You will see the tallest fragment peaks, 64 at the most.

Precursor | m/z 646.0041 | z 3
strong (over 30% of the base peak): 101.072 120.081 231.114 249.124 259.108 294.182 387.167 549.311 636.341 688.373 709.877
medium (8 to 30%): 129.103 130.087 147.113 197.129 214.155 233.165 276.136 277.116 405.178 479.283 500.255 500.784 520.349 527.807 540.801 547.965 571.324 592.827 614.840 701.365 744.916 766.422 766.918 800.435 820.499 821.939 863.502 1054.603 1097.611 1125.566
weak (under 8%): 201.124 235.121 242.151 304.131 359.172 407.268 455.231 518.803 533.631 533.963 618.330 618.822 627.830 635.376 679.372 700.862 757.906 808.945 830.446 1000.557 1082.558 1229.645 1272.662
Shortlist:
1) EFQLFSSPHGK[+43.0058]DLLFK (prob. 0.99)
Theoretical neutral mass: 1934.9890 Da
Backbone bonds with an ion: 13 of 15
Protein's organism: Homo sapiens
Ion assignments: y1 = 147.11, y2 = 294.18, y3 = 407.27, y4 = 520.35, y5 = 635.38, y7 = 863.50, y8 = 1000.56, y8^2 = 500.78, y9 = 1097.61, y9^2 = 549.31, y10^2 = 592.83, y11^2 = 636.34, y12^2 = 709.88, y13^2 = 766.42, y14^2 = 830.45, b2 = 277.12, b3 = 405.18, y1-H2O = 129.10, y1-NH3 = 130.09, y9-NH3^2 = 540.80, y11-NH3^2 = 627.83, y12-NH3^2 = 701.37, y13-NH3^2 = 757.91, y14-NH3^2 = 821.94, b2-H2O = 259.11, b3-H2O = 387.17, b4-H2O = 500.26, a2 = 249.12, internal-QL-CO = 214.16, internal-PH = 235.12, internal-QL = 242.15, internal-FQ = 276.14, immonium Q = 101.07, immonium F = 120.08, y13^2+i = 766.92

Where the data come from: Species sampled: Homo sapiens. The proteins were cleaved with trypsin. The fragments were produced by HCD.